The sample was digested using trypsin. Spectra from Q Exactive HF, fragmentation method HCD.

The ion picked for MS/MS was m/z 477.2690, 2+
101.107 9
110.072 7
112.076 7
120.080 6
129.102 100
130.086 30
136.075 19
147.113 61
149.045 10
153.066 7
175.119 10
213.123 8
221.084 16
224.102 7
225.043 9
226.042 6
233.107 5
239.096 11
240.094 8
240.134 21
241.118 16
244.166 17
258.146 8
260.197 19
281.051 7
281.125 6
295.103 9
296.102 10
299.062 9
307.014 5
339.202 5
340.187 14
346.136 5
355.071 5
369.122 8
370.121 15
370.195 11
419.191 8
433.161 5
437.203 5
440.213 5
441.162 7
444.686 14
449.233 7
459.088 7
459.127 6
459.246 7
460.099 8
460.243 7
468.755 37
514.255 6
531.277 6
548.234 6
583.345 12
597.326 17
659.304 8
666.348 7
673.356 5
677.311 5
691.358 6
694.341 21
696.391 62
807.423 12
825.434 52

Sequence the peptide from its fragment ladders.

Neutral mass 952.523 Da (precursor m/z 477.2690, 2+).

y ladder as read from the C-terminus, with water plus a proton (19.018) as the base:
y1 147.113: +128.095 = K
y2 260.197: +113.084 = L/I
y ion 597.326: +337.129 = residues left unassigned
y ion 696.391: +99.065 = V
y ion 825.434: +129.043 = E
From the end of the y ladder to the whole peptide (MH+): 128.10 = K

Here is the b series, read from the N-terminus and starting from a proton (1.007):
b2 258.146: +257.139 = a gap that fits E + K, or R + T (order open)
b ion 531.277: +273.131 = a gap that fits S + W (order open)
b ion 694.341: +163.064 = Y
b ion 807.423: +113.082 = L/I
Interval from the last b ion to the full peptide (MH+ less H2O): 128.10 = K

Across the two ladders, b 531.277 to the complement of y 597.326: 174.07 = a gap that fits A + C, or S + S (order open)

The steps fix KEV{174.07}YLK, where a mass stands for residues that they leave open. Leu and Ile weigh the same, so both are written L.

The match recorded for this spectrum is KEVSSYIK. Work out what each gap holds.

SS weighs 174.064, for the gap of 174.07.
Total: 952.523 Da calculated, 952.523 Da from the precursor.

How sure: 99%
Assigned peaks: 147.113 y1, 260.197 y2, 597.326 y5, 696.391 y6, 825.434 y7, 258.146 b2, 531.277 b5, 694.341 b6, 807.423 b7, 129.102 y1-18, 130.086 y1-17, 240.134 b2-18, 241.118 b2-17, 339.202 b3-18, 340.187 b3-17, 514.255 b5-17, 677.311 b6-17, 101.107 a1, 666.348 a6, 468.755 precursor-17^2+, 437.203 VSSY internal, 136.075 immonium Y